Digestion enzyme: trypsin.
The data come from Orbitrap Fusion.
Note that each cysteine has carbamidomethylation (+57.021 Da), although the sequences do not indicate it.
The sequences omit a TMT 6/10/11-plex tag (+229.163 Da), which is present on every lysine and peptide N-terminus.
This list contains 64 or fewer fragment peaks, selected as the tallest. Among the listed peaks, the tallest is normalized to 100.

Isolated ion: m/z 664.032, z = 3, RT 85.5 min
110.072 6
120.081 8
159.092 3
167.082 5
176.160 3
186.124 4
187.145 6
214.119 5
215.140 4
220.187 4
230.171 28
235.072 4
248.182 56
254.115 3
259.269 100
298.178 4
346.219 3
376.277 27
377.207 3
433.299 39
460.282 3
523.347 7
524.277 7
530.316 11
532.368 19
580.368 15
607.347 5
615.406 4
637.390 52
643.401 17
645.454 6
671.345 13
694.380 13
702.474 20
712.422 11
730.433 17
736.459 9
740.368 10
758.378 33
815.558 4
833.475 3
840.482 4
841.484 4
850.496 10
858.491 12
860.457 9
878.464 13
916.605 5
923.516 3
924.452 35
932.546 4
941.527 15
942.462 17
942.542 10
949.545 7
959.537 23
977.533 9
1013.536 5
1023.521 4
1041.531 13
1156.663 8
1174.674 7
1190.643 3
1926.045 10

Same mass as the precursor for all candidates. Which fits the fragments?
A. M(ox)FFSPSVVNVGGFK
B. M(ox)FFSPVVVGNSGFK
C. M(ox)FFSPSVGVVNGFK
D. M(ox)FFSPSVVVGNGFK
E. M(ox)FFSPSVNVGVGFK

Answer: A (M(ox)FFSPSVVNVGGFK). Count of matched b and y ions: 12 for A, 7 for B, 9 for C, 10 for D and 10 for E.

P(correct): 99%
Interpreted peaks:
mz,ion
120.081,immonium F
214.119,int VGG
230.171,cleaved tag
376.277,y1
377.207,b1
523.347,y2
524.277,b2
580.368,y3
607.347,b3-CH4SO
637.390,y4
671.345,b3
694.380,b4-CH4SO
736.459,y5
740.368,b4-H2O
758.378,b4
833.475,y6-NH3
850.496,y6
878.464,b6-CH4SO
924.452,b6-H2O
932.546,y7-NH3
942.462,b6
977.533,b7-CH4SO
1013.536,a7
1023.521,b7-H2O
1041.531,b7
1190.643,b9-CH4SO
Likely also present: VSNLSQTITIGLVGK (3+), giving y2 433.299, b3 530.316, y3 532.368, b4 643.401, y4 645.454, y5 702.474, b5 730.433, y6 815.558, b6 858.491, y7 916.605, b7 959.537